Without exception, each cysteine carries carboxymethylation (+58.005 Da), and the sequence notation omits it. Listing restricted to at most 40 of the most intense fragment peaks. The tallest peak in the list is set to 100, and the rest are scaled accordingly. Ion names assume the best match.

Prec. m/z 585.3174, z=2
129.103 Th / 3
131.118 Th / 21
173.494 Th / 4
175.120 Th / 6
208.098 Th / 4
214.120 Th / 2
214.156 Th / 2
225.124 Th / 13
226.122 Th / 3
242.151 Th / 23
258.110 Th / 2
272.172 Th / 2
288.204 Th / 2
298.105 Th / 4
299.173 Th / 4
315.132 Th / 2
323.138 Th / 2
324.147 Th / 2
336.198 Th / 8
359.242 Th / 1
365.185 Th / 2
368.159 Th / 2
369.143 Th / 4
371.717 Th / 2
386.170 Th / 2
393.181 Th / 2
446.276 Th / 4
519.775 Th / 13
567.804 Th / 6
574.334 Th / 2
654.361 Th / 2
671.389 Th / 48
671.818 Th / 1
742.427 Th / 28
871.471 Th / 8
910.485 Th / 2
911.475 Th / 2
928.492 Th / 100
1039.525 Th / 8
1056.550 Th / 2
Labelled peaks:
ion	m/z
y1	175.120
y2	288.204
y3	359.242
y4	446.276
y5	574.334
y6	671.389
y6(2+)	336.198
y7	742.427
y7(2+)	371.717
y8	871.471
y9	928.492
y10	1056.550
b2	242.151
b3	299.173
y6-NH3	654.361
y9-H2O	910.485
y10-NH3	1039.525
y10-H2O(2+)	519.775
b2-NH3	225.124
a2	214.156
PQ internal	226.122
GEA internal	258.110
QGE internal	315.132
QGEA internal	386.170
Sequence: LQGEAPQSALR
Estimated probability: 99%
Close rivals: none close
Modifications: none | Elemental formula: C49H84N16O17 | Mass error: +0.2 ppm | Matched intensity: 82% | Bond coverage: 10 of 10 | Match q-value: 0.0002 | Order not fixed by the main ion series: none

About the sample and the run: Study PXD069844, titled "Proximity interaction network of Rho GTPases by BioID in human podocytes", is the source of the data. The sample was obtained from Homo sapiens. Sample details: material: immortalized podocytes, streptavidin pulldown; treatment: BioID bait Rac1; genotype: wild type. The proteins underwent trypsin digestion. Spectra were acquired on Orbitrap Fusion.